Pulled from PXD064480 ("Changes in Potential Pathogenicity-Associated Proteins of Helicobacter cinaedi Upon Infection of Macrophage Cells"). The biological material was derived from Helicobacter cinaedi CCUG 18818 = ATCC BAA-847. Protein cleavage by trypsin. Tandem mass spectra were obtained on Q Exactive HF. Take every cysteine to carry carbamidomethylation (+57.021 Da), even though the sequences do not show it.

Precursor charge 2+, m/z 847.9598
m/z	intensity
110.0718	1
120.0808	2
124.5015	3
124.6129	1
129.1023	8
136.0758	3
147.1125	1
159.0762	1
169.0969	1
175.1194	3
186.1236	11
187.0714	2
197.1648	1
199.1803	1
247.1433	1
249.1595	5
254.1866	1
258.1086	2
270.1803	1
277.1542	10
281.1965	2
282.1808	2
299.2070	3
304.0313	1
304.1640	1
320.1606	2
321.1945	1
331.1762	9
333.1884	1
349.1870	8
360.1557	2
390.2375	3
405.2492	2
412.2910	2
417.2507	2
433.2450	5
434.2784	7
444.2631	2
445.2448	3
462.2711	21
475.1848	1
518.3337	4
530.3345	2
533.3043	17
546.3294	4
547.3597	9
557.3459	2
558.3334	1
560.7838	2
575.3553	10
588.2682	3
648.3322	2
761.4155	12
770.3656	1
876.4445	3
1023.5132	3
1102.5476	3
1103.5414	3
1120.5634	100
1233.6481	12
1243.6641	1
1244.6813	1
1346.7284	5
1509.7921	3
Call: GKYLIPFDIDSIGTR
How sure: 0.99
Mods: none; Explained intensity: 84%; Cleavages seen: 11 of 14; Measured neutral mass: 1693.905 Da; Stretches of unproven order: G1-K2, S11-I12, G13-T14
Peaks accounted for: 120.0808 [immonium F], 136.0758 [immonium Y], 159.0762 [int GT], 169.0969 [b2-NH3], 175.1194 [y1], 186.1236 [b2], 249.1595 [int YL-CO], 277.1542 [int YL], 321.1945 [a3], 331.1762 [b3-H2O], 333.1884 [y3], 349.1870 [b3], 360.1557 [int PFD], 390.2375 [int YLI], 405.2492 [int KYL], 434.2784 [a4], 444.2631 [b4-H2O], 445.2448 [b4-NH3], 462.2711 [b4], 518.3337 [int KYLI], 533.3043 [y5], 547.3597 [a5], 557.3459 [b5-H2O], 558.3334 [b5-NH3], 560.7838 [y10^2], 575.3553 [b5], 588.2682 [int PFDID], 648.3322 [y6], 761.4155 [y7], 876.4445 [y8], 1023.5132 [y9], 1102.5476 [y10-H2O], 1103.5414 [y10-NH3], 1120.5634 [y10], 1233.6481 [y11], 1346.7284 [y12], 1509.7921 [y13]